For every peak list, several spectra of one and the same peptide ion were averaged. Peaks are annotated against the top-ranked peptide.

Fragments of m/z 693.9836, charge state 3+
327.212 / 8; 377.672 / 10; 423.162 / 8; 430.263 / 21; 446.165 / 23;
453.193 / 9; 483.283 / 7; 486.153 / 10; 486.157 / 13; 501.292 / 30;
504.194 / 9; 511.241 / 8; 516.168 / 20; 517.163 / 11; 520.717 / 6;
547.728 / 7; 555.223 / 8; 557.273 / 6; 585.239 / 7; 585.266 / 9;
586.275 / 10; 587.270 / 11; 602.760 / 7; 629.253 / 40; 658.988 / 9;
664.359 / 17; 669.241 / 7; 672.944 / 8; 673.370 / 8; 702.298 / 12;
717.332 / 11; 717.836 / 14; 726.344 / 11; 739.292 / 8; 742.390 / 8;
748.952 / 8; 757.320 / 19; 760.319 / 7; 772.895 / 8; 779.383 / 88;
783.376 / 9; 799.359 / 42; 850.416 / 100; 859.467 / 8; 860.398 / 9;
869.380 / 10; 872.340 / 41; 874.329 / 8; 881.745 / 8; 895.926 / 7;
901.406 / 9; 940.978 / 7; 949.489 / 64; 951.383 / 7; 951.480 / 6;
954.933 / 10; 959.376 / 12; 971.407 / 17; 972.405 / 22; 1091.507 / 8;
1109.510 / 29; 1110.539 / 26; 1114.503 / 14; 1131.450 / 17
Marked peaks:
m/z 430.263: y_4
m/z 446.165: int. C(+57.02)VAD
m/z 483.283: y_5-H2O
m/z 501.292: y_5
m/z 516.168: b_5
m/z 517.163: b_5 13C
m/z 585.266: int. PDMLQ
m/z 629.253: b_6
m/z 664.359: y_6
m/z 717.332: y_13-H2O²⁺
m/z 717.836: y_13-NH3²⁺
m/z 726.344: y_13²⁺
m/z 739.292: b_7-H2O
m/z 757.320: b_7
m/z 779.383: y_7
m/z 850.416: y_8
m/z 872.340: b_8
m/z 949.489: y_9
m/z 971.407: b_9
m/z 1091.507: y_10-H2O
m/z 1109.510: y_10
m/z 1131.450: b_10
Peptide call: GDPDMLQDVC(+57.02)VADYASPVK
Posterior probability: 99%
Calculated monoisotopic mass: 2078.9289 Da | Intensity explained: 59% | Bonds covered: 11 of 18 | Stretches of unproven order: G1-M5, S16-K19

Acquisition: The sample material stems from Zea mays. Note that fragmentation was by CID.